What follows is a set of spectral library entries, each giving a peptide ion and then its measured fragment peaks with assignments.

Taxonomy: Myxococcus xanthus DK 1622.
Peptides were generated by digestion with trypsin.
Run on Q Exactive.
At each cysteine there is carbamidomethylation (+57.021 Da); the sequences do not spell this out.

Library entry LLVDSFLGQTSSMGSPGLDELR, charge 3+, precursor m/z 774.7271
171.113(179)
173.129(200)
175.119(311) [y1]
185.092(149)
185.128(170)
186.088(160)
187.071(523)
187.144(187)
195.076(134)
197.164(146)
199.181(534) [a2]
201.123(175)
213.160(151)
215.139(150)
225.159(305)
227.176(479) [b2]
230.113(354)
242.150(387)
268.166(140) [internal PGL]
270.108(159)
284.160(136)
284.196(147)
288.203(286) [y2]
294.182(276)
299.172(154) [internal LGQ]
301.150(178)
302.098(176)
319.197(200)
324.228(759)
365.218(159)
400.220(442) [y7^2+]
417.246(153) [y3]
437.312(277)
466.268(221)
610.301(316)
651.347(163)
658.353(153)
668.368(156)
681.355(154)
684.281(140)
695.373(738)
702.372(247) [y6]
798.441(135)
799.432(999) [y7]
808.456(403)
843.364(180)
854.426(137)
886.466(167) [y8]
913.926(164)
937.473(214)
943.486(586) [y9]
971.519(184)
983.951(162)
984.462(239)
992.959(807)
1040.492(197)
1050.003(189)
1074.516(225)
1113.592(851)
1161.562(170) [y11]
1201.575(227)
1248.577(145)
1272.613(204)
1351.654(171)
Confidence: 99%

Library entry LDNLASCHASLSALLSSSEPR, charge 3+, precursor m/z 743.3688
175.119(111) [y1]
183.113(65)
185.165(57)
199.181(50)
200.139(89) [internal NL-CO]
201.123(135) [a2]
217.098(69)
228.134(71) [internal NL]
229.118(172) [b2]
230.077(48) [internal DN]
234.124(42)
245.092(76)
255.145(135) [y2-NH3]
262.119(883)
263.117(71)
272.172(472) [y2]
330.181(52)
343.161(247) [b3]
375.203(250)
401.215(40) [y3]
414.199(38) [internal DNLA]
428.251(63) [a4]
456.166(52) [internal ASCH]
456.245(49) [b4]
488.247(122) [y4]
527.206(40)
575.279(297) [y5]
605.271(37)
626.292(119) [b12-H2O^2+]
635.299(36) [b12^2+]
644.299(49) [y6-H2O]
653.307(37)
661.813(69) [b13-H2O^2+]
662.310(999) [y6]
670.815(43) [b13^2+]
709.304(46)
727.323(52)
757.386(44) [y7-H2O]
775.394(574) [y7]
783.378(197)
796.342(60)
814.344(35)
822.425(38)
886.935(66) [y17^2+]
888.478(175) [y8]
898.404(67)
955.426(114)
959.518(92) [y9]
982.440(42) [b9]
998.469(40)
1000.490(36) [y19^2+]
1012.449(573)
1046.546(132) [y10]
1058.501(40)
1069.471(59) [b10]
1111.518(353)
1159.640(38) [y11]
1224.602(69)
1246.663(75) [y12]
1251.583(35) [b12-H2O]
1317.698(50) [y13]
1322.616(78) [b13-H2O]
1340.625(109) [b13]
1453.715(74) [b14]
Confidence: 99%

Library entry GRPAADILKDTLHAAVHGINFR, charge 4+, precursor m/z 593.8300
175.119(121) [y1]
187.108(82)
197.103(179) [b2-NH3]
209.104(76) [internal HA]
214.130(123) [b2]
217.137(82)
229.118(63) [internal DI]
322.187(53) [y2]
355.161(59) [internal PAAD]
372.201(447) [y6^2+]
373.193(109)
379.208(56) [internal HAAV]
421.734(65) [y7^2+]
436.230(96) [y3]
458.262(92) [internal LKDT]
463.594(210) [b13^3+]
467.224(55) [internal DTLH]
476.247(78)
487.272(134) [b14^3+]
492.772(109) [y9^2+]
510.951(82) [b15^3+]
511.285(86) [b15^3+ iso1]
519.291(108) [b10^2+]
526.955(85) [y14^3+]
538.259(53)
549.316(93) [y4]
561.302(267) [y10^2+]
568.284(999) [b6]
569.815(67) [b11^2+]
589.316(47)
589.576(46) [p-NH3^4+]
591.272(161)
602.678(48)
606.336(745) [y5]
609.297(52)
617.352(54) [b12-H2O^2+]
617.846(86) [y11^2+]
626.358(155) [b12^2+]
662.310(352)
668.367(127) [y12^2+]
680.891(53)
681.368(520) [b7]
694.885(104) [b13^2+]
708.377(50)
725.881(354) [y13^2+]
730.406(72) [b14^2+]
743.394(556) [y6]
761.378(114)
765.922(127) [b15^2+]
766.447(222)
767.465(51)
773.363(69)
789.930(311) [y14^2+]
794.451(371) [b8]
811.485(48)
815.458(135) [b16^2+]
842.461(205) [y7]
846.469(66) [y15^2+]
852.457(76)
876.405(206)
913.500(307) [y8]
984.538(266) [y9]
989.487(56)
1121.594(100) [y10]
Confidence: 99%